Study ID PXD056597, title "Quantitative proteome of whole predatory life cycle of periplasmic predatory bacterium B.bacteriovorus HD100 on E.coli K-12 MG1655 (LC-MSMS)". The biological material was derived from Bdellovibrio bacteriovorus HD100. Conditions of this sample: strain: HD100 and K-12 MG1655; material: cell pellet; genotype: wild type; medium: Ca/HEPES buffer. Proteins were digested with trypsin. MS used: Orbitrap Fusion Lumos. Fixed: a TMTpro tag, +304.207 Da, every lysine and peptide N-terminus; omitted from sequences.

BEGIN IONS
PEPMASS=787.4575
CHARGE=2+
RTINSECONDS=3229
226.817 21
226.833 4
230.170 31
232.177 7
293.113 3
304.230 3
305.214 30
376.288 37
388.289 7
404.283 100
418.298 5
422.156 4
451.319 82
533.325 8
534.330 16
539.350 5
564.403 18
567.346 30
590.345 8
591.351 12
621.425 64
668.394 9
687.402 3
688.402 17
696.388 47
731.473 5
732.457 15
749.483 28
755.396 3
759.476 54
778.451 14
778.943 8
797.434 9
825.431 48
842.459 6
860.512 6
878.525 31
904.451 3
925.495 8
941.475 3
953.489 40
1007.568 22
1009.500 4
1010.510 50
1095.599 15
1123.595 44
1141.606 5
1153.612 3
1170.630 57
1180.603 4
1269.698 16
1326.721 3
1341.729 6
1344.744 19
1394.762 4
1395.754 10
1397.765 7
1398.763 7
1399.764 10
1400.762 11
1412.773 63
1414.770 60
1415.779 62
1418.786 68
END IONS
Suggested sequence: VYEEQGIK (confidence 0.99)
Modified residues: only the fixed ones
Molecular formula: C59[13C]14H118N12[15N]4O21
Calculated monoisotopic mass: 1572.9009 Da
Mass error: -0.3 ppm
Matched intensity: 59%
Backbone bonds with an ion: 7 of 7
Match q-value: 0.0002
Protein match: fructose-bisphosphate aldolase (fba, Q6MKP8)
Organism: Bdellovibrio bacteriovorus
Precursor neutral mass: 1572.900 Da
Order not shown by the fragments: none
Interpreted peaks:
m/z 293.113: int. YE
m/z 305.214: cleaved tag
m/z 376.288: a1
m/z 404.283: b1
m/z 422.156: int. YEE
m/z 451.319: y1
m/z 539.350: a2
m/z 564.403: y2
m/z 567.346: b2
m/z 621.425: y3
m/z 668.394: a3
m/z 696.388: b3
m/z 731.473: y4-H2O
m/z 732.457: y4-NH3
m/z 749.483: y4
m/z 778.451: parent-H2O^2+
m/z 778.943: parent-NH3^2+
m/z 797.434: a4
m/z 825.431: b4
m/z 860.512: y5-H2O
m/z 878.525: y5
m/z 925.495: a5
m/z 953.489: b5
m/z 1007.568: y6
m/z 1010.510: b6
m/z 1095.599: a7
m/z 1123.595: b7
m/z 1153.612: y7-NH3
m/z 1170.630: y7